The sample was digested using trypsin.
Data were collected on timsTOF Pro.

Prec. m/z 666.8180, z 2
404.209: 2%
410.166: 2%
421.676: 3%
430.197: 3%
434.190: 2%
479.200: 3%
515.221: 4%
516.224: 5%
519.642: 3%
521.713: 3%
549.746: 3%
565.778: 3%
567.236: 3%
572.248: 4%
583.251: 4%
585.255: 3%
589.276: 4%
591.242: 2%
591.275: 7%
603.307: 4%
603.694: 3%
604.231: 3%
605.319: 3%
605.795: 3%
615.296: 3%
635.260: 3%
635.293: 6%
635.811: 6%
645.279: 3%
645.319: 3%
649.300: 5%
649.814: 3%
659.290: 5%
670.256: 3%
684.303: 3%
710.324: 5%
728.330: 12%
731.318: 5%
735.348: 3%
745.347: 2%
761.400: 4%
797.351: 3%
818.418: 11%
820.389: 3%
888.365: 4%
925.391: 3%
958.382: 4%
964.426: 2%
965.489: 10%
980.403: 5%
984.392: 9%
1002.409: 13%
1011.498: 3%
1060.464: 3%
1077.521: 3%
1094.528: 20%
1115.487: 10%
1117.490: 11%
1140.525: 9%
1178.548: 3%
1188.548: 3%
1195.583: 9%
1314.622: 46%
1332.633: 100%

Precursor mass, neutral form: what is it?
A neutral mass of 1331.621 Da follows from (m/z − 1.00728) × 2.

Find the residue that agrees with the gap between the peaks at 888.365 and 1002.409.
Between the peaks lies a gap of 114.044, matching asparagine (N), for which the residue mass is 114.043.

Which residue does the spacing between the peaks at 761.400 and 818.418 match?
The step is 57.018; glycine (G) has residue mass 57.021 and matches it.

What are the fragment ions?
  761.400 y6
  818.418 y7 +G
  965.489 y8 +F
  1094.528 y9 +E
  1195.583 y10 +T
  515.221 b4
  572.248 b5 +G
  728.330 b6 +R
  888.365 b7 +C(+57.02)
  1002.409 b8 +N
  1115.487 b9 +L
  1077.521 y9-NH3
  1178.548 y10-NH3
  589.276 y10-H2O 2+
  710.324 b6-H2O
  984.392 b8-H2O
  549.746 b9-NH3 2+
  585.255 b10-NH3 2+
  1332.633 precursor

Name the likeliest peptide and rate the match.
HTEFGRC(+57.02)NLAK
Confidence: 0.90
Alternative assignments: none

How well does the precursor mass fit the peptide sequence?
The expected m/z is 666.8275, making the error -14.3 ppm.